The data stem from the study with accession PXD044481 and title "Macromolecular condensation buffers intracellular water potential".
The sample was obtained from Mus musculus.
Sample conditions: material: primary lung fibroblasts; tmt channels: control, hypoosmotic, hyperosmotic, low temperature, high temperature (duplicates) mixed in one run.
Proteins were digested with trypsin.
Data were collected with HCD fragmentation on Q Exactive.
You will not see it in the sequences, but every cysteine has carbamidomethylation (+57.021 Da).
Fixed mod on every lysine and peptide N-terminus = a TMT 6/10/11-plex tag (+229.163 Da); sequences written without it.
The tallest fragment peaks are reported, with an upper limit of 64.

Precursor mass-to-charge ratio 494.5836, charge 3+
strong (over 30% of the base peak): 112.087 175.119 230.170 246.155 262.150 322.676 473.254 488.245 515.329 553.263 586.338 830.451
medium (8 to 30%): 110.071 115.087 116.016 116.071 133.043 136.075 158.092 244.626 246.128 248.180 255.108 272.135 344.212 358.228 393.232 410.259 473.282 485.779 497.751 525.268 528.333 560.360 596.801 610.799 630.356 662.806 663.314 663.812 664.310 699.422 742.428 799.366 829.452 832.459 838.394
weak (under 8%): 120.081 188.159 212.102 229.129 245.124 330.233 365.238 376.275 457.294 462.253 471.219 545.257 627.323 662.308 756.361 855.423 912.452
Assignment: YCLGDRPESR
Confidence: 99%
Elemental formula: C59[13C]4H101N18[15N]O20S
Calculated mass: 1480.7296 Da
Cleavages seen: 6 of 9
Source protein: Adamts3 protein (Adamts3, B2RY45)
Location: 950-959
Measured neutral mass: 1480.729 Da
Peak assignments: 112.087 immonium R-NH3, 133.043 immonium C(cam), 136.075 immonium Y, 158.092 y1-NH3, 175.119 y1, 230.170 intact tag, 244.626 y4^2, 245.124 y2-NH3, 262.150 y2, 322.676 y5^2, 365.238 a1, 393.232 b1, 471.219 y4-NH3, 488.245 y4, 497.751 b6^2, 525.268 a2, 545.257 y9^2, 553.263 b2, 610.799 b8^2, 627.323 y5-NH3, 799.366 y7-NH3, 838.394 b5, 912.452 y8-NH3